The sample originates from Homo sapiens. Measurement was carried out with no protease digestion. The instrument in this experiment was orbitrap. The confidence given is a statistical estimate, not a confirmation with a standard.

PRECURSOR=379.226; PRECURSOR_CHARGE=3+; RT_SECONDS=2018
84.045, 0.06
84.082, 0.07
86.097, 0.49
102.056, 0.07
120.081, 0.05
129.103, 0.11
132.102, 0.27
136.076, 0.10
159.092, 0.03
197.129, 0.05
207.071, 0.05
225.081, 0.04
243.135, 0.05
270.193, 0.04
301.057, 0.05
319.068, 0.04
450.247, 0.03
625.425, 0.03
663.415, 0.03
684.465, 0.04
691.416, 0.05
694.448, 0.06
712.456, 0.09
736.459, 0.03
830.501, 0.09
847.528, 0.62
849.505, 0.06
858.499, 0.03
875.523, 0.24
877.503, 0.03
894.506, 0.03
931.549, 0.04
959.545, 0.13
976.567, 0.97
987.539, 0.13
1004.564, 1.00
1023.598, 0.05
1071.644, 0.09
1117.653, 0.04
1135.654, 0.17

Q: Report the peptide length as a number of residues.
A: 9 amino acid residues.

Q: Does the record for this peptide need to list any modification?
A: None to report.

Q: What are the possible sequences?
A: RLKARSYEL
Match confidence: very strong

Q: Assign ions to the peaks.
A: y1 at 132.102; b2 at 270.193; b5 at 625.425; b6 at 712.456; b7 at 875.523; b8 at 1004.564; y2-H2O at 243.135; b6-H2O at 694.448; b7-NH3 at 858.499; b8-NH3 at 987.539; a6 at 684.465; a7 at 847.528; a8 at 976.567; precursor at 1135.654; immonium E-H2O at 84.045; immonium K-NH3 at 84.082; immonium L/I at 86.097; immonium E at 102.056; immonium Y at 136.076

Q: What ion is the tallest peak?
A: Peak m/z 1004.564 -> b8: the first 8 residues (RLKARSYE), charge 1+.